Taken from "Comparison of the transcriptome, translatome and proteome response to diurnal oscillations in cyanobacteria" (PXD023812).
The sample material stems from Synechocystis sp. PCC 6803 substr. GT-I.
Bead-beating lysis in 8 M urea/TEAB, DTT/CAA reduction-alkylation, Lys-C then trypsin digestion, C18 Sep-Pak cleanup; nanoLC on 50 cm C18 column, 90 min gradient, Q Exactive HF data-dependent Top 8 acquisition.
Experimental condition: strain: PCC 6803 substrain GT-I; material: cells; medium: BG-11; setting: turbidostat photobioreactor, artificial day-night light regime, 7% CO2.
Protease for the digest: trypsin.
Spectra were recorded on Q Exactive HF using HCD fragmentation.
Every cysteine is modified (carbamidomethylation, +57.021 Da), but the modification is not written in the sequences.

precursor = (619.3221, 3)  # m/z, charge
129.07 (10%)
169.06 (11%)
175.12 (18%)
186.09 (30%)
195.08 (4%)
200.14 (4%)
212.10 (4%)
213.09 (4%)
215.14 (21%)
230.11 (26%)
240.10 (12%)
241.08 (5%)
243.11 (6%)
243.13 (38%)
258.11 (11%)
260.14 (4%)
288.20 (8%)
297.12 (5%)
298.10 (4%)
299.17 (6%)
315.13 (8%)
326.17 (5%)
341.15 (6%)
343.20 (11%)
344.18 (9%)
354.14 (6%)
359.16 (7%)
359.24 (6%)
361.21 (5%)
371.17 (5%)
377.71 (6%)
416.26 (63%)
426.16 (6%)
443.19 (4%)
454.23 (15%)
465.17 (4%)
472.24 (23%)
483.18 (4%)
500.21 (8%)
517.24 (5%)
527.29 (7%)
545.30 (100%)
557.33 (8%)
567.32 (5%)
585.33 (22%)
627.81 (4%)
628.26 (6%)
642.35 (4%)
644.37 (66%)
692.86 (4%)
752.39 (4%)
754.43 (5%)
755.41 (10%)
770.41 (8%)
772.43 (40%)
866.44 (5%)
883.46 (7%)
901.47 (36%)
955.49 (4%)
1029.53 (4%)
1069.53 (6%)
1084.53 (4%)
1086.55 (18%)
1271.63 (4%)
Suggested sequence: LETQIGQGQEQVEGALR (99%)
PTMs: none; Monoisotopic mass: 1854.9436 Da; Mass error: +0.5 ppm; Bonds covered: 15 of 16; Protein: Sll1757 protein (sll1757, P73652); Location: 142-158; Observed mass: 1854.944 Da; Order not fixed by the main ion series: L1-E2
Matched peaks:
129.07 (10%) = int(GA)
169.06 (11%) = ?
175.12 (18%) = y1
186.09 (30%) = int(GQ)
195.08 (4%) = ?
200.14 (4%) = ?
212.10 (4%) = int(TQ-H2O)
213.09 (4%) = ?
215.14 (21%) = a2
230.11 (26%) = int(TQ)
240.10 (12%) = int(QE-H2O)
241.08 (5%) = ?
243.11 (6%) = int(GQG)
243.13 (38%) = b2
258.11 (11%) = int(QE)
260.14 (4%) = ?
288.20 (8%) = y2
297.12 (5%) = int(GQE-H2O)
298.10 (4%) = ?
299.17 (6%) = int(QIG)
315.13 (8%) = int(GQE)
326.17 (5%) = b3-H2O
341.15 (6%) = int(ETQ-H2O)
343.20 (11%) = int(TQI)
344.18 (9%) = b3
354.14 (6%) = ?
359.16 (7%) = int(ETQ)
359.24 (6%) = y3
361.21 (5%) = ?
371.17 (5%) = int(GQGQ)
377.71 (6%) = y7-H2O++
416.26 (63%) = y4
426.16 (6%) = ?
443.19 (4%) = int(QGQE)
454.23 (15%) = b4-H2O
465.17 (4%) = ?
472.24 (23%) = b4
483.18 (4%) = ?
500.21 (8%) = ?
517.24 (5%) = ?
527.29 (7%) = y5-H2O
545.30 (100%) = y5
557.33 (8%) = a5
567.32 (5%) = b5-H2O
585.33 (22%) = b5
627.81 (4%) = y12-NH3++
628.26 (6%) = ?
642.35 (4%) = b6
644.37 (66%) = y6
692.86 (4%) = y13++
752.39 (4%) = b7-H2O
754.43 (5%) = y7-H2O
755.41 (10%) = y7-NH3
770.41 (8%) = b7
772.43 (40%) = y7
866.44 (5%) = ?
883.46 (7%) = y8-H2O
901.47 (36%) = y8
955.49 (4%) = b9
1029.53 (4%) = y9
1069.53 (6%) = y10-NH3
1084.53 (4%) = b10
1086.55 (18%) = y10
1271.63 (4%) = y12